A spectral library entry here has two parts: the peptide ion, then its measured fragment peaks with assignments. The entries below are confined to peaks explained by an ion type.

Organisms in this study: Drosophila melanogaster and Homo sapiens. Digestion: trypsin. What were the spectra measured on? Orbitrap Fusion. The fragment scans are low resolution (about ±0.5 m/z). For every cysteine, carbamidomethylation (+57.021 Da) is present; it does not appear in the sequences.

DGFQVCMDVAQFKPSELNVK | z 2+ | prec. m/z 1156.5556
120.1 571 immonium F
129.1 106 y1-H2O
147.1 130 y1
246.2 111 y2
292.1 75 a3
320.1 410 b3
343.1 109 y3-NH3
360.2 187 y3
448.1 661 b4
449.1 137 b4 iso1
473.2 239 y4
519.2 80 a5
529.0 78 b5-H2O
530.1 92 b5-NH3
547.2 336 b5
548.2 115 b5 iso1
689.3 107 y6 or b6-H2O
707.2 104 b6
768.3 112 y7-H2O
786.3 999 y7
787.3 484 y7 iso1
838.2 86 b7
883.9 203 y15^2+
914.4 331 y8
915.4 140 y8 iso1
997.4 118 y17^2+
1052.3 100 b9
1053.2 64 b9 iso1
1061.5 213 y9
1062.5 158 y9 iso1
1099.2 170 y19^2+
1123.4 97 b10
1124.4 63 b10 iso1
1172.4 68 y10-NH3
1189.5 77 y10
1260.6 125 y11
Assignment confidence: 99%

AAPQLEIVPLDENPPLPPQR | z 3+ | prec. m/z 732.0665
143.1 143 b2
249.1 313 y4^2+
354.2 125 y6^2+
400.2 97 y3
402.8 999 y7^2+
481.2 114 b5
497.2 799 y4
498.2 132 y4 iso1
610.3 220 y5 or b6
686.9 179 y12^2+ or b13-H2O^2+
705.3 93 b7-H2O
707.3 794 y6
708.3 252 y6 iso1
723.4 224 b7
804.4 814 y7
822.3 238 b8
918.3 145 y8
Assignment confidence: 99%

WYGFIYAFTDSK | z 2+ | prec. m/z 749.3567
120.1 121 immonium F
129.2 54 y1-H2O
136.2 94 immonium Y
147.2 53 y1
234.2 237 y2
322.2 999 a2
349.2 125 y3
350.2 242 b2
407.2 223 b3
408.2 48 b3 iso1
450.2 286 y4
451.2 66 y4 iso1
526.2 94 a4
537.2 91 b4-NH3 or y9-H2O^2+
554.2 50 b4
597.2 317 y5
598.2 106 y5 iso1
668.2 342 y6
669.2 98 y6 iso1
831.3 549 y7
832.3 189 y7 iso1
944.4 340 y8
945.4 142 y8 iso1
1091.4 138 y9
1092.4 74 y9 iso1
1130.4 44 y10-H2O
1148.5 734 y10
1311.5 93 y11
1312.5 57 y11 iso1
Assignment confidence: 99%

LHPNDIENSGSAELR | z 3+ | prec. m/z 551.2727
175.2 418 y1
251.2 791 b2
288.3 508 y2
488.3 406 y4
545.2 601 prec-H2O^3+
559.3 351 b5-H2O
575.3 463 y5
577.3 625 b5
632.3 999 y6
633.3 380 y6 iso1
690.3 467 b6
701.4 221 y13^2+ or y7-H2O
719.3 444 y7
819.3 296 b7
833.4 348 y8
Assignment confidence: 99%